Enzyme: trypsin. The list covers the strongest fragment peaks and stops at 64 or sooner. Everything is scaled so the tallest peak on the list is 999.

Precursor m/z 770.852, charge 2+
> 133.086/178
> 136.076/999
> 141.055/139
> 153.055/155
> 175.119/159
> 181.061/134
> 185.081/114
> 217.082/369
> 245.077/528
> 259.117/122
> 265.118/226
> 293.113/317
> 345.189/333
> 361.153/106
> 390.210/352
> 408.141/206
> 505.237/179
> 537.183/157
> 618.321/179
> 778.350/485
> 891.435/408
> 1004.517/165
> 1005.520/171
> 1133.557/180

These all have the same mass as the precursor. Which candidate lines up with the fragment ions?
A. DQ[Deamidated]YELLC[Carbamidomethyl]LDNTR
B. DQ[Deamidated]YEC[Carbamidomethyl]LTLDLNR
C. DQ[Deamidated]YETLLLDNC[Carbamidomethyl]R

A, that is, DQ[Deamidated]YELLC[Carbamidomethyl]LDNTR. Matched b and y ions: 11 for A, 6 for B and 6 for C.

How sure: near certain
What each peak is: 175.12: y1; 390.21: y3; 505.24: y4; 618.32: y5; 778.35: y6; 891.44: y7; 1004.52: y8; 1133.56: y9; 245.08: b2; 408.14: b3; 537.18: b4; 217.08: a2; 265.12: int Q[Deamidated]Y-CO; 293.11: int Q[Deamidated]Y; 136.08: Y immonium; 1005.52: y8 isotope